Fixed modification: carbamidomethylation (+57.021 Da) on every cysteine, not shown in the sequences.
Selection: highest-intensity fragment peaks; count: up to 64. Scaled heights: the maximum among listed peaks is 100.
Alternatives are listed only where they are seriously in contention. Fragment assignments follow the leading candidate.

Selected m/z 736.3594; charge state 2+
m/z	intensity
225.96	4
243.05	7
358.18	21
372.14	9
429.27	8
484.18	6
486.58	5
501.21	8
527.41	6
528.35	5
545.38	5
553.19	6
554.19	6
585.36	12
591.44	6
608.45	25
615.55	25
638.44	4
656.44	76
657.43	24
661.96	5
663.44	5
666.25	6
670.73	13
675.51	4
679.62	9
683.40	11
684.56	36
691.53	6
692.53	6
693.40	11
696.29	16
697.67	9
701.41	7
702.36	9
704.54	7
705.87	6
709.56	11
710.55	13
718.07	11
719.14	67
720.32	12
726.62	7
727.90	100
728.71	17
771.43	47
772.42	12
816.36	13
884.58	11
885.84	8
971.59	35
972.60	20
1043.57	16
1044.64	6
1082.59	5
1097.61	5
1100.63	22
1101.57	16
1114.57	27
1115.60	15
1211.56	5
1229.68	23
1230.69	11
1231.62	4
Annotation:
  358.18 y4
  429.27 y5
  585.36 y6
  656.44 y7
  771.43 y8
  884.58 y9
  971.59 y10
  1100.63 y11
  1229.68 y12
  615.55 y12^2
  679.62 y13^2
  372.14 b3
  501.21 b4
  701.41 b6
  816.36 b7
  1043.57 b9
  1114.57 b10
  638.44 y7-H2O
  1082.59 y11-H2O
  484.18 b4-NH3
  683.40 b6-H2O
  1097.61 b10-NH3
  657.43 y7 13C
  772.42 y8 13C
  972.60 y10 13C
  1044.64 b9 13C
  1101.57 y11 13C
  1115.60 b10 13C
  1230.69 y12 13C
Sequence: NQEESIDARAPGGK [0.99]
Modified residues: none
Error: -1.4 ppm
Cleavages seen: 10 of 13
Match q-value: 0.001
Protein match: Protein flightless-1 homolog (Flii, Q9JJ28)
Position in protein: 459-472

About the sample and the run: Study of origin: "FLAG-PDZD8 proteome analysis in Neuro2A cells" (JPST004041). Sample species: Mus musculus. Recorded for this sample: strain: Neuro2A; material: cells; extract: anti-FLAG immunoprecipitate, SDS-PAGE. Protein cleavage by trypsin. Acquisition was done on LTQ Orbitrap. Fragments were measured at unit resolution, so match them within 0.5 m/z.